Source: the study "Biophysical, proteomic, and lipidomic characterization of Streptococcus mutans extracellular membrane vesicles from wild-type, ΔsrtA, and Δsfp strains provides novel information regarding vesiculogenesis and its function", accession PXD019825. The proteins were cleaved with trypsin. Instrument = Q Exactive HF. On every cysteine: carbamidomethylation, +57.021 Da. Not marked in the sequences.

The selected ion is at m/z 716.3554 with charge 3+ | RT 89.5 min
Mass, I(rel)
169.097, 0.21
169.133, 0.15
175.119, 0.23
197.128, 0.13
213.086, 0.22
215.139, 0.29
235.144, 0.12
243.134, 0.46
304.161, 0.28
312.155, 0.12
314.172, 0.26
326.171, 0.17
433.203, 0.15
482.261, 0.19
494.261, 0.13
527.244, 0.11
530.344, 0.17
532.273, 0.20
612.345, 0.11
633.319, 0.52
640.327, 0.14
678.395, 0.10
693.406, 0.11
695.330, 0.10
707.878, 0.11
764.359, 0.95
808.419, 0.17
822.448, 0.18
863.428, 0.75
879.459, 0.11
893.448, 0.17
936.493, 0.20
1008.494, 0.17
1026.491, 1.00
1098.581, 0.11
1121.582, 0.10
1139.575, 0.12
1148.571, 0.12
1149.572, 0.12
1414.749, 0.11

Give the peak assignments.
175.12 y1 +R, 304.16 y2 +E, 433.20 y3 +E, 532.27 y4 +V, 633.32 y5 +T, 764.36 y6 +M, 863.43 y7 +V, 1026.49 y8 +Y, 1139.58 y9 +I, 243.13 b2 +IE, 314.17 b3 +A, 482.26 b5 +PA, 1008.49 b10, 1121.58 b11 +I, 215.14 a2, 169.10 AP internal, 169.13 PV-CO internal, 197.13 PV internal, 326.17 PVE internal, 494.26 PAPVE internal, 527.24 PVESN internal, 640.33 PVESNI internal

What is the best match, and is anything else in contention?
{"IEAPAPVESNIYVMTVEER": 0.90}

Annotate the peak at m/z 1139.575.
The ion observed at m/z 1139.575 is y9. It represents the last 9 residues (IYVMTVEER), charge 1+.

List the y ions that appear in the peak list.
y1, y2, y3, y4, y5, y6, y7, y8 and y9.

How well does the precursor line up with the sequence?
The m/z calculates to 716.3612, so the error is -8.0 ppm.

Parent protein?
Glutamine synthetase (glnA, A0AAX1K149), residues 366 to 384.